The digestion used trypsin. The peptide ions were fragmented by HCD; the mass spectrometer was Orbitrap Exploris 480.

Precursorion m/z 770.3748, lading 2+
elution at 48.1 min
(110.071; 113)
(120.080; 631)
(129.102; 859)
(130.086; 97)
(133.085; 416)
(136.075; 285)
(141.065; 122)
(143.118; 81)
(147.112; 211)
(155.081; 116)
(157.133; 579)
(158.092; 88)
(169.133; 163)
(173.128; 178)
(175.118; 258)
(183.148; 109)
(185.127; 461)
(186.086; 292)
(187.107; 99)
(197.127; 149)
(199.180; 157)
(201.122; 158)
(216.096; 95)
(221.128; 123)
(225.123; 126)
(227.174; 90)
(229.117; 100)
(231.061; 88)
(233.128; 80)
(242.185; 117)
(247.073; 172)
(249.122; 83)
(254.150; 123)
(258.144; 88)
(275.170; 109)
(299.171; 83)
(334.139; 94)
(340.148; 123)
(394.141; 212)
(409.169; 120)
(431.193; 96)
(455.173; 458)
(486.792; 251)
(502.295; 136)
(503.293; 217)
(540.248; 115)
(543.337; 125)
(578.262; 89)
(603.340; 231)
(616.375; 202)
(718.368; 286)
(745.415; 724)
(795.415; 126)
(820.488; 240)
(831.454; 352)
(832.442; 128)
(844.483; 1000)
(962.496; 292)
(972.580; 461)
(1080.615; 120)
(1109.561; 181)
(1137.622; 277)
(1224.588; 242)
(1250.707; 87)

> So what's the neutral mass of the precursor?
Neutral mass: 1538.735 Da; formula: (m/z − 1.00728) × 2.

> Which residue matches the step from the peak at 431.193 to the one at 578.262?
Observed difference: 147.069. Matching residue: phenylalanine (F). Residue mass: 147.068.

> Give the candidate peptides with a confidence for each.
ALMDFMLDTNIQK
ID confidence: 0.99

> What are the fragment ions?
120.08 imm. F | 129.10 y1-18 | 130.09 y1-17 | 147.11 y1 | 157.13 a2 | 185.13 b2 | 258.14 y2-17 | 275.17 y2 | 394.14 int MDF | 431.19 b4 | 502.30 y4 | 578.26 b5 | 603.34 y5 | 718.37 y6 | 831.45 y7 | 962.50 y8 | 1109.56 y9 | 1224.59 y10

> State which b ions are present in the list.
b2, b4 and b5.

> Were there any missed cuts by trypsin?
It has none.

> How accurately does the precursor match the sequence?
Calculation gives m/z 770.3809, hence an error of -7.9 ppm.